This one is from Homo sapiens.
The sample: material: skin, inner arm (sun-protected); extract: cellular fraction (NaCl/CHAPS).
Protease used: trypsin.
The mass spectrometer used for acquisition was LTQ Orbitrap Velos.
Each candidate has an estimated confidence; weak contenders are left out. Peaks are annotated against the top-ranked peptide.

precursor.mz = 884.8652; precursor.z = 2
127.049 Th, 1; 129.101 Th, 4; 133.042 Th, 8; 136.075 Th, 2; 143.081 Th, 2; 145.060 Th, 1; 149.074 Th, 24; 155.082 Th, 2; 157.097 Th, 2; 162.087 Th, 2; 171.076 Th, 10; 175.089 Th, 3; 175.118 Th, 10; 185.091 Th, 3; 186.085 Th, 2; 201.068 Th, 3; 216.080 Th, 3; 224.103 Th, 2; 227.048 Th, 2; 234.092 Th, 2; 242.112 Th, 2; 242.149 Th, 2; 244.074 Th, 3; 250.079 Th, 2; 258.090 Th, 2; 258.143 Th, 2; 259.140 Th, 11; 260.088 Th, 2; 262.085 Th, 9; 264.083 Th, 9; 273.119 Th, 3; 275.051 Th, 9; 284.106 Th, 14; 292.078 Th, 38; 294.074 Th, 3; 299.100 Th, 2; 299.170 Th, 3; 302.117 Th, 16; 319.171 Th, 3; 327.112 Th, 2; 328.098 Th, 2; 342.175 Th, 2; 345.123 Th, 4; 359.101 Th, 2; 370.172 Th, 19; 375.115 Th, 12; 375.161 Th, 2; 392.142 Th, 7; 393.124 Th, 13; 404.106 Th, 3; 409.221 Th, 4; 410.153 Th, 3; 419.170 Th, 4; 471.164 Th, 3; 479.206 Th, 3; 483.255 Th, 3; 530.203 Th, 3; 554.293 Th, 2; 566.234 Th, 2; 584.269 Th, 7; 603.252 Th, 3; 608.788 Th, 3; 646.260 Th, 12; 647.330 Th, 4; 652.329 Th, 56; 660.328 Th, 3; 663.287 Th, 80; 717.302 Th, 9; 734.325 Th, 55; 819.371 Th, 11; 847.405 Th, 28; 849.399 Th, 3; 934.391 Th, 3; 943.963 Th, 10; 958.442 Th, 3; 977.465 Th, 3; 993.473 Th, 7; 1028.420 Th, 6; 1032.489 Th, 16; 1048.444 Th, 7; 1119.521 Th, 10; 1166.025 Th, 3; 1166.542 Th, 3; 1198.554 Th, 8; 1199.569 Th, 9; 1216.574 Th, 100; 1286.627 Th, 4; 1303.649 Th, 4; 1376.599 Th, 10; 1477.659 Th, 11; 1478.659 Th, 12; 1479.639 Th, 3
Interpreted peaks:
y1+ +R 175.118
y3+ +GS 319.171
y4+ +C(+57.02) 479.206
y5+ +S 566.234
y6+ +P 663.287
y7+ +A 734.325
y8+ +I 847.405
y10+ +GQ 1032.489
y11+ +S 1119.521
y12+ +P 1216.574
y12++ 608.788
y13+ +C(+57.02) 1376.599
y14+ +T 1477.659
b2+ +MC(+57.02) 292.078
b3+ +T 393.124
y6-NH3+ 646.260
y7-NH3+ 717.302
y9-NH3+ 958.442
y12-H2O+ 1198.554
b3-H2O+ 375.115
a2+ 264.083
int. SG-H2O 127.049
int. SG 145.060
int. PS-CO 157.097
int. PS 185.091
int. GQ 186.085
int. PSG-H2O 224.103
int. C(+57.02)T-CO 234.092
int. PSG 242.112
int. QI 242.149
int. C(+57.02)T-H2O 244.074
int. C(+57.02)P 258.090
int. C(+57.02)T 262.085
int. SGQ 273.119
int. GQI 299.170
int. C(+57.02)PS-H2O 327.112
int. C(+57.02)PS 345.123
int. PSGQ 370.172
int. PSGQI 483.255
int. PSGQIA 554.293
immonium C(cam) 133.042
y14+ isotope 1478.659
First choice: MC(+57.02)TC(+57.02)PSGQIAPSC(+57.02)GSR 99%
Mods: carbamidomethylation on C2, carbamidomethylation on C4 and carbamidomethylation on C13 | Elemental formula: C67H113N23O25S4 | Mass error: -0.1 ppm | Explained intensity: 64% | Cleavages seen: 12 of 15 | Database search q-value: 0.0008 | Observed mass: 1767.716 Da